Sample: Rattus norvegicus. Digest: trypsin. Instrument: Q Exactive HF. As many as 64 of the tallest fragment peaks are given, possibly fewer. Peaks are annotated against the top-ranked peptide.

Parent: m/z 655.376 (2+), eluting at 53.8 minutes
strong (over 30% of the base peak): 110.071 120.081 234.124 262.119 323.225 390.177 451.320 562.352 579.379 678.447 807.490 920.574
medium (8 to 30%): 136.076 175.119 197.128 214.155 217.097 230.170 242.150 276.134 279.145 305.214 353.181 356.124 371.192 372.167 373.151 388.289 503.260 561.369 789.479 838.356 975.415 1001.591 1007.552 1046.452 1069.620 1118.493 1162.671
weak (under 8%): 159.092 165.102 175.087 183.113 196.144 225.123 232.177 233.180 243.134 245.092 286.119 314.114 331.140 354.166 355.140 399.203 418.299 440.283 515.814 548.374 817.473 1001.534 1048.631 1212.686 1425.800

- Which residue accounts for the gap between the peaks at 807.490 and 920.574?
  The spacing comes out at 113.084. That corresponds to leucine or isoleucine (L/I), residue mass 113.084.

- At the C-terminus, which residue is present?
  Lysine, written K.

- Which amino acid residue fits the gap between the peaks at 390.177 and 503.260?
  The difference is 113.083, which corresponds to leucine or isoleucine (L/I), residue mass 113.084.

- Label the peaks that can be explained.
  451.320 is y1+, 579.379 is y2+, 678.447 is y3+, 807.490 is y4+, 920.574 is y5+, 1048.631 is y6+, 262.119 is b2+, 390.177 is b3+, 503.260 is b4+, 561.369 is y2-H2O+, 562.352 is y2-NH3+, 789.479 is y4-H2O+, 515.814 is y6-H2O++, 245.092 is b2-NH3+, 372.167 is b3-H2O+, 373.151 is b3-NH3+, 234.124 is a2+, 214.155 is int. QI-CO, 225.123 is int. IE-H2O, 242.150 is int. QI, 243.134 is int. IE, 276.134 is int. FQ, 353.181 is int. QIE-H2O, 371.192 is int. QIE, 120.081 is imm F, 305.214 is cleaved tag

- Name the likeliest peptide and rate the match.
  NFQIEVQK[+304.2071] [99%]

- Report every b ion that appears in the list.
  b2, b3 and b4.

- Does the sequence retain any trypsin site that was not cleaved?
  There are none.